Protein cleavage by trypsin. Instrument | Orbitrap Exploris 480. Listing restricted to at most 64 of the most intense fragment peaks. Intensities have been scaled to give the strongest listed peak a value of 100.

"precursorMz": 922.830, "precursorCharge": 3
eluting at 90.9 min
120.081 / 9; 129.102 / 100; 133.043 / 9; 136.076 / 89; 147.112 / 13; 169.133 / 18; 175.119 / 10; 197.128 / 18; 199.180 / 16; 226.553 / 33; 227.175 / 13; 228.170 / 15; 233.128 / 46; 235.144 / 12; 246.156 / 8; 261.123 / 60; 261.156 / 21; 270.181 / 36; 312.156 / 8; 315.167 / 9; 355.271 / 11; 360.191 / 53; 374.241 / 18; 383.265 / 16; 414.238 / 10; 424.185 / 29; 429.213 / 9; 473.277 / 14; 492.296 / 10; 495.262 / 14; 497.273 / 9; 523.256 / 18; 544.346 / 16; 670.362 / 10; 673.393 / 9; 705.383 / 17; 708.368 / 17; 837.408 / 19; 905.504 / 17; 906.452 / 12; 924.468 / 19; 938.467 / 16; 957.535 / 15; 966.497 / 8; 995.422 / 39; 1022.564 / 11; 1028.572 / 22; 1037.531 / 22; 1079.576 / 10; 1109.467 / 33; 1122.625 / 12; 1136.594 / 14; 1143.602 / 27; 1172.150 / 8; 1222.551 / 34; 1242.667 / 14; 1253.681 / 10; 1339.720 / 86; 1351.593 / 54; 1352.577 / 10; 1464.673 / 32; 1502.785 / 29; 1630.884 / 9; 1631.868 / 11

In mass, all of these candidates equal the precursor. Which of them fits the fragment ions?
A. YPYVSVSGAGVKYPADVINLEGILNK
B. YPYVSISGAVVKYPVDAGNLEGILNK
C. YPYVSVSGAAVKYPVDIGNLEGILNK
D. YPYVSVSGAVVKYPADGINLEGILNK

YPYVSISGAVVKYPVDAGNLEGILNK, choice B. Compare the matched b and y ions: 12 for A, 23 for B, 12 for C and 12 for D.

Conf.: very high, 99%
Identified fragments: y(1)-H2O+ (129.102), imm(Y) (136.076), y(1)+ (147.112), internal-PV-CO (169.133), internal-PV (197.128), internal-IL-CO (199.180), internal-IL (227.175), internal-VK (228.170), a(2)+ (233.128), b(2)+ (261.123), y(2)+ (261.156), internal-AVV (270.181), internal-PVD (312.156), internal-SGAV (315.167), internal-PYV (360.191), y(3)+ (374.241), b(3)+ (424.185), a(4)+ (495.262), b(4)+ (523.256), y(5)+ (544.346), y(13)++ (670.362), y(6)+ (673.393), b(13)-H2O++ (705.383), b(9)+ (938.467), y(9)+ (957.535), y(20)++ (1022.564), y(10)+ (1028.572), b(10)+ (1037.531), y(22)++ (1122.625), b(11)+ (1136.594), y(11)+ (1143.602), y(23)++ (1172.150), y(12)+ (1242.667), b(24)++ (1253.681), y(13)+ (1339.720), y(14)+ (1502.785), y(15)+ (1630.884)